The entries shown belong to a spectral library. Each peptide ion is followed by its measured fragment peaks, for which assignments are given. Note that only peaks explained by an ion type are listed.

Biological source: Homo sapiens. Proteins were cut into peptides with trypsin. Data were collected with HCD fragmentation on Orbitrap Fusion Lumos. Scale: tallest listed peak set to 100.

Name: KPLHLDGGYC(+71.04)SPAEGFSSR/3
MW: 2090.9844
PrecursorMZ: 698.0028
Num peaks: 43
136.076 22 immonium Y
141.103 7 internal PA-CO
157.098 2 internal SP-CO
169.098 9 internal PA
175.119 4 y1+
185.093 3 internal SP
226.156 2 b2+
251.151 3 internal LH
256.130 3 internal SPA
262.152 3 y2+
298.141 5 internal PAE
339.241 4 b3+
349.185 7 y3+
409.731 3 b8++
416.703 2 y8-H2O++
425.708 34 y8++
469.225 4 y9++
476.300 5 b4+
491.264 9 b9++
496.253 5 y4+
553.276 40 y5+
578.287 6 b10++
589.385 5 b5+
621.803 6 b11++
664.308 5 y6-H2O+
682.319 35 y6+
704.414 6 b6+
705.850 3 b13++
753.357 34 y7+
761.437 2 b7+
818.457 12 b8+
832.401 3 y8-H2O+
833.388 5 y8-NH3+
850.410 100 y8+
937.442 38 y9+
953.526 5 a9+
963.511 4 b9-H2O+
981.520 27 b9+
1111.489 8 y10+
1137.564 3 b10-H2O+
1155.566 7 b10+
1224.590 7 b11-H2O+
1242.599 14 b11+
Assignment confidence: fairly high, 90%

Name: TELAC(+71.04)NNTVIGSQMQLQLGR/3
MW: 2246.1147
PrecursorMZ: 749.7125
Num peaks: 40
145.061 8 internal GS
171.114 8 internal IG
175.120 19 y1+
203.104 30 a2+
216.099 16 internal NT
231.099 73 b2+
232.142 50 y2+
242.152 5 internal QL
255.110 8 internal GSQ-H2O
260.107 7 internal QM
273.121 10 internal GSQ
344.184 21 b3+
345.227 38 y3+
386.207 8 internal IGSQ
415.221 15 b4+
456.259 6 y4-NH3+
473.286 44 y4+
586.370 50 y5+
589.269 7 b5+
615.838 7 y11++
697.406 11 y6-NH3+
714.430 64 y6+
817.356 8 b7+
845.471 79 y7+
900.394 21 b8-H2O+
918.405 15 b8+
956.502 16 y8-NH3+
973.528 20 y8+
999.460 10 b9-H2O+
1000.449 15 b9-NH3+
1017.473 17 b9+
1043.536 6 y9-NH3+
1060.561 24 y9+
1099.569 7 y10-H2O+
1100.560 15 y10-NH3+
1117.583 100 y10+
1213.636 10 y11-NH3+
1230.668 63 y11+
1329.730 7 y12+
1330.737 8 y12+ iso1
Assignment confidence: fairly high, 90%